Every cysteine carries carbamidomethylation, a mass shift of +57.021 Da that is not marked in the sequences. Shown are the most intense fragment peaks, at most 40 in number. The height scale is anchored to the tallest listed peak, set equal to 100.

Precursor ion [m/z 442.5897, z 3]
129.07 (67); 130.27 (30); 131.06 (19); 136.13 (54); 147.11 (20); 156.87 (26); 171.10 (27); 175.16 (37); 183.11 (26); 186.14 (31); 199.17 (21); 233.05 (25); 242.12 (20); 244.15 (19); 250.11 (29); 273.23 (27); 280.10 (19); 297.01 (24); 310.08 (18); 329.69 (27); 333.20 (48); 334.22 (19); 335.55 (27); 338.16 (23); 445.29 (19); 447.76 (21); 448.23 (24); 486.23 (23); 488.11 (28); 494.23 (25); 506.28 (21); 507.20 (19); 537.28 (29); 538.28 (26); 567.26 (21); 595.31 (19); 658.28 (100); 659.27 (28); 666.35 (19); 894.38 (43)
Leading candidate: IQLGAGKPLDTGR
Match confidence: 0.99
Modified residues: none; Chemical formula: C57H100N18O18; Matched intensity: 29%; Species: Trichodesmium erythraeum; Neutral mass: 1324.747 Da; Residues whose order the peaks leave open: I1-Q2, G4-K7, P8-L9, T11-G12
Identified fragments: 175.16 (y1), 242.12 (b2), 329.69 (y6^2+), 333.20 (y3), 338.16 (b3-NH3), 448.23 (y4), 486.23 (y10^2+), 658.28 (y6), 659.27 (y6 M+1)

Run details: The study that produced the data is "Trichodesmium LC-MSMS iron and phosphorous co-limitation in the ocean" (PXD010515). The sample was taken from Trichodesmium erythraeum IMS101. The sample: strain: IMS101. Proteins were proteolysed with trypsin. Data were collected on Orbitrap Fusion. Expect fragment mass errors of up to 0.5 m/z.